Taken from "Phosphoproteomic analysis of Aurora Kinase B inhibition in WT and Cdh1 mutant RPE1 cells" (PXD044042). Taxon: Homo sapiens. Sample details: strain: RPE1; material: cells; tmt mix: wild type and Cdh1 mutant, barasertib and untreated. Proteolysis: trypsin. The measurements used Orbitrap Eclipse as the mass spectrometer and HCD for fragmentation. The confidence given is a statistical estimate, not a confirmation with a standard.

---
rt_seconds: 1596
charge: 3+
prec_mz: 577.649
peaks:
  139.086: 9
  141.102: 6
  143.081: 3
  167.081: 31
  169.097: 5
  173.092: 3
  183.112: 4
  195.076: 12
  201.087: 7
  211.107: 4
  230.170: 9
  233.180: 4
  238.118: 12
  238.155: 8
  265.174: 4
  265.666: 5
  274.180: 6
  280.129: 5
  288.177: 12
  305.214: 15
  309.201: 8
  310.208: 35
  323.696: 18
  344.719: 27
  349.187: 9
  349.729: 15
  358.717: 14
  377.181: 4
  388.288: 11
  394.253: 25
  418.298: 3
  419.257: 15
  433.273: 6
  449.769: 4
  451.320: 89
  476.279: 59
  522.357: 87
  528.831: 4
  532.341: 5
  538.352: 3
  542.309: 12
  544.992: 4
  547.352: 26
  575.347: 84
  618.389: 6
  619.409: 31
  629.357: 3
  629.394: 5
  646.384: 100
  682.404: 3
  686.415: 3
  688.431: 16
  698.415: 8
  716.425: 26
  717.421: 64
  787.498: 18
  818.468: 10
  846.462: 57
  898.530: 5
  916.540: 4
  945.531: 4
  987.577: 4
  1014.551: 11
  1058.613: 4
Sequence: (+304.21)-NGVAAEVS(+79.97)PAK(+304.21), high
Modified residues: a TMTpro tag on the N-terminus, phosphorylation on S8 and a TMTpro tag on K11 | Theoretical neutral mass: 1729.9261 Da | Matched intensity: 74% | Backbone bonds with an ion: 10 of 10 | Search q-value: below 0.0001 | Taxon: Homo sapiens
Ions assigned: 141.102 -> int(PA-CO), 143.081 -> int(AA), 169.097 -> int(PA), 173.092 -> int(AE-CO), 201.087 -> int(AE), 305.214 -> intact tag, 310.208 -> y3++, 344.719 -> y4-H3PO4++, 394.253 -> y5-H3PO4++, 419.257 -> b1, 451.320 -> y1, 476.279 -> b2, 522.357 -> y2, 544.992 -> prec-H3PO4+++, 547.352 -> a3, 575.347 -> b3, 618.389 -> a4, 619.409 -> y3, 629.357 -> b4-NH3, 646.384 -> b4, 688.431 -> y4-H3PO4, 717.421 -> b5, 787.498 -> y5-H3PO4, 818.468 -> a6, 846.462 -> b6, 916.540 -> y6-H3PO4, 945.531 -> b7, 987.577 -> y7-H3PO4, 1014.551 -> b8-H3PO4, 1058.613 -> y8-H3PO4